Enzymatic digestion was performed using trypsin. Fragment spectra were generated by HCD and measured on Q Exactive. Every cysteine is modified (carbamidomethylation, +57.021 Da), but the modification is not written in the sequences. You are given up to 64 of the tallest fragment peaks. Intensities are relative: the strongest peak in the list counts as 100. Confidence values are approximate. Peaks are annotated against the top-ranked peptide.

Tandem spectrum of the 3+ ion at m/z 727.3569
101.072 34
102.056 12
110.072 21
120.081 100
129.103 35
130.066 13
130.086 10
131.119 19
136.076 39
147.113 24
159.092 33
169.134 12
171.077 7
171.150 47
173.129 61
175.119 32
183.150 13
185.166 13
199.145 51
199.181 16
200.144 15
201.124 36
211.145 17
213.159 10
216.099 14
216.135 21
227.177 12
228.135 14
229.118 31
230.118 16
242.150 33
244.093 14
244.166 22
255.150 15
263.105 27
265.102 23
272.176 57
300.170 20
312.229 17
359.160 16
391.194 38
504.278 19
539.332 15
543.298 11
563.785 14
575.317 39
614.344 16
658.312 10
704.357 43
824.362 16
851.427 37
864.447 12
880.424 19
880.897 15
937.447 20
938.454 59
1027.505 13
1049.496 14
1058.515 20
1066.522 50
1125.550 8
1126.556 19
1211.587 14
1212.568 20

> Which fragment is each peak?
175.12 y1 +R, 391.19 y3 +SE, 504.28 y4 +L, 575.32 y5 +A, 704.36 y6 +E, 851.43 y7 +F, 938.45 y8 +S, 1066.52 y9 +Q, 300.17 b2 +WL, 543.30 b5 +SGV, 658.31 b6 +D, 1049.50 y9-NH3, 272.18 a2, 359.16 SGVD internal, 101.07 Q immonium, 102.06 E immonium, 120.08 F immonium, 159.09 W immonium

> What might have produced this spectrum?
WLSGVDINTQQSFEALSER (confident)

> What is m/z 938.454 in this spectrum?
m/z 938.454 is identified as y8, representing the last 8 residues (SFEALSER), charge 1+.